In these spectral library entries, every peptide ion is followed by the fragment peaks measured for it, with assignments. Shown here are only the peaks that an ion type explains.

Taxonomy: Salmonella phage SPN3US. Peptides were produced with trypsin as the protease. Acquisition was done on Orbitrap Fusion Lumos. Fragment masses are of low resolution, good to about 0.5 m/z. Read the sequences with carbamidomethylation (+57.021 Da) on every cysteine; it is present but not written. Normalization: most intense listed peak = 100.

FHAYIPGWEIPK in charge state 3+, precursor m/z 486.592
<pre>
    110.17	21 H immonium
    120.14	41 F immonium
    129.15	25 y1-H2O
    136.13	24 Y immonium
    147.11	25 y1
    159.16	30 W immonium
    226.20	24 y2-H2O
    227.19	28 y2-NH3
    244.19	100 y2
    260.21	21 b4++
    285.18	45 b2
    340.21	19 y3-NH3
    356.17	80 b3
    357.25	24 y3
    413.84	55 y7++
    470.18	36 y8++
    491.31	26 a4
    519.23	59 b4
    604.35	19 a5
    632.36	32 b5
    672.43	21 y5
    729.42	40 y6 or b6
    826.45	28 y7
</pre>
ID confidence: secure, 99%

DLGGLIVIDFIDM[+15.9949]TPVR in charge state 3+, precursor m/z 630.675
<pre>
    120.04	68 F immonium
    175.12	24 y1
    201.12	100 a2
    286.14	19 b3
    343.16	23 b4
    371.27	34 y3
    456.22	25 b5
    472.32	20 y4
    555.24	23 y9++
    569.33	16 b6
    619.28	20 y5
    734.35	38 y6
    1109.58	17 y9
    1110.62	13 y9 iso1
</pre>
ID confidence: secure, 99%

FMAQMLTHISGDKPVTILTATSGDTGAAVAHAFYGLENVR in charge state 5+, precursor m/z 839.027
<pre>
    110.12	15 H immonium
    120.07	50 F immonium
    175.17	17 y1
    251.02	100 a2
    279.07	39 b2
    350.19	15 b3
    388.13	13 y3
    517.28	12 y4
    603.35	20 y10++
    638.69	14 y11++
    687.31	26 y6
    688.34	14 y6 iso1
    759.46	16 y14++
    782.33	10 b22+++
    787.99	30 y15++
    850.40	19 y7
    851.32	12 y7 iso1
    879.46	11 b16++
    924.49	41 y18++
    968.21	63 y19++
    997.39	32 y8
    998.41	19 y8 iso1
    1018.63	39 y20++
    1068.43	33 y9
    1069.48	25 y9 iso1
    1095.56	11 y22-H2O++
    1104.53	11 y22++
    1205.48	22 y10
    1206.45	16 y10 iso1
    1276.53	21 y11
    1277.46	15 y11 iso1
</pre>
ID confidence: secure, 99%